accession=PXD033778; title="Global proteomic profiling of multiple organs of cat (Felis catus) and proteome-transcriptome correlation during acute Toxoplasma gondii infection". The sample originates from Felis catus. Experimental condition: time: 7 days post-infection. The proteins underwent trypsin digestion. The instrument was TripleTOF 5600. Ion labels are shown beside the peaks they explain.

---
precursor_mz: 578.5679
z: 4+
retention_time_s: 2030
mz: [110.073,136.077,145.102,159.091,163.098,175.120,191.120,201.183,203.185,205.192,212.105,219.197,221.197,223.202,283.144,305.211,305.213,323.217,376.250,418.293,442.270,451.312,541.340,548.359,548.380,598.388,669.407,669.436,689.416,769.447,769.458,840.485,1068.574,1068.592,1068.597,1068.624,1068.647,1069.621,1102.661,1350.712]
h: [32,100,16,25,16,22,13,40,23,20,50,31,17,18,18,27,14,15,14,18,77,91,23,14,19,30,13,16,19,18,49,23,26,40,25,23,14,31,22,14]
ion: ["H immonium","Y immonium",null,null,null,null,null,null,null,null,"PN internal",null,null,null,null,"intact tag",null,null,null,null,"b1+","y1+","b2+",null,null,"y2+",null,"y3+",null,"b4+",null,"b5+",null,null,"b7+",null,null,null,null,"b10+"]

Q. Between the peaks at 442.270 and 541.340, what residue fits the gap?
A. The distance between the peaks is 99.070, which fits the residue mass of valine (V), 99.068.

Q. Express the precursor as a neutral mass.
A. Taking the proton mass 1.00728 off the m/z and then multiplying by 4 gives 2310.242 Da.

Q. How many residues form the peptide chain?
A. The peptide has 15 residues.

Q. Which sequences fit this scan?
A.
* [iTRAQ8plex]-HVLDALDPNAYEAFK[iTRAQ8plex]	firm

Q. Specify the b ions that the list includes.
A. b1, b2, b4, b5, b7 and b10.